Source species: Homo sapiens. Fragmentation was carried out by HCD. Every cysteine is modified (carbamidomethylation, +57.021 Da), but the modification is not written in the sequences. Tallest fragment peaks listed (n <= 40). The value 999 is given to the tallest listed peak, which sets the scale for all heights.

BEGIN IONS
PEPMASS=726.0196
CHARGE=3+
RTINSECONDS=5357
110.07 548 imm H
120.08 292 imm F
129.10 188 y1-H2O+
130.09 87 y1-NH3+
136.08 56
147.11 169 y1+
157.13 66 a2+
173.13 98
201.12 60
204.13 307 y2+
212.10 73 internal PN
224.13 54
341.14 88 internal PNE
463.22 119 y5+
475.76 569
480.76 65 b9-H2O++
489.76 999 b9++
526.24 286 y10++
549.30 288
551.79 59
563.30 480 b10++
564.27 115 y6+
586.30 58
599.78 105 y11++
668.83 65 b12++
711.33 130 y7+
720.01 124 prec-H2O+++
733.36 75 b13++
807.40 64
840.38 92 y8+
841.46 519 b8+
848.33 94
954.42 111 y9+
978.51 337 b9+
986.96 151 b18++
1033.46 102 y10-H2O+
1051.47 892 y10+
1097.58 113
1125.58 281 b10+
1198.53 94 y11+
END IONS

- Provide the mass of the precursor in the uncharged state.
  M = (m/z − 1.00728) × 3 = 2175.037 Da.

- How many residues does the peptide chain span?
  Length: 20 residues.

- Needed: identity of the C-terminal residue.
  It is lysine (K).

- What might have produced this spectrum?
  AINRVGTEHFPNEFTSGDGK [almost certain, 99%]

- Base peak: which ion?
  The annotation at m/z 489.76 is b9++, which stands for the first 9 residues (AINRVGTEH), charge 2+.